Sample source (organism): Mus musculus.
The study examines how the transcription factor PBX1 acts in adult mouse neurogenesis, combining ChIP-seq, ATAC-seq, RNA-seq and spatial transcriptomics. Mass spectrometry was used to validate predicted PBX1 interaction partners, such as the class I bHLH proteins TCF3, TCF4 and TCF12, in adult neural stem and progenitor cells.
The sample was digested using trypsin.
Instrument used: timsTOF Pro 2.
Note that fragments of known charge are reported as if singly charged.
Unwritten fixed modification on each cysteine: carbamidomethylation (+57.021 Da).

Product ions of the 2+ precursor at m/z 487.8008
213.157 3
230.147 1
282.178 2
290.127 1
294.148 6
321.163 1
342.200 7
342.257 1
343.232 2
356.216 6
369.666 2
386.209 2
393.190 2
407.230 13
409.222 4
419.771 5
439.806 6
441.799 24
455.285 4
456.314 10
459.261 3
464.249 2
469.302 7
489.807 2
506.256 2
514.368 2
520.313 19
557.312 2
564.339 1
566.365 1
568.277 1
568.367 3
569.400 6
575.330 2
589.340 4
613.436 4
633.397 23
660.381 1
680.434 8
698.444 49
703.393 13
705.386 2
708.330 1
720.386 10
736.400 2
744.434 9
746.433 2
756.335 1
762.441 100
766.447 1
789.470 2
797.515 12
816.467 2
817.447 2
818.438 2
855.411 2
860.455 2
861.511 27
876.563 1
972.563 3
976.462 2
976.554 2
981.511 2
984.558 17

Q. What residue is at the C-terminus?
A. The residue is lysine (K).

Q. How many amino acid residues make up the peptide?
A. It contains 8 residues.

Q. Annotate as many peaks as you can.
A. 213.157: b2 | 230.147: y2-64 | 294.148: y2 | 342.200: b3 | 343.232: y3-64 | 356.216: internal EIL | 407.230: y3 | 455.285: b4 | 456.314: y4-64 | 469.302: internal EILL | 520.313: y4 | 568.367: b5 | 569.400: y5-64 | 633.397: y5 | 698.444: y6-64 | 744.434: y6-18 | 762.441: y6 | 861.511: y7

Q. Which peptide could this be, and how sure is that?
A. IVEILLM(+15.99)K (0.99)

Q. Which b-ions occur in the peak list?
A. b2, b3, b4 and b5.

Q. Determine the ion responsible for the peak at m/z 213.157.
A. The annotation at m/z 213.157 is b2, which stands for the first 2 residues (IV), charge 1+.

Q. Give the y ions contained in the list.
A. y2, y3, y4, y5, y6 and y7.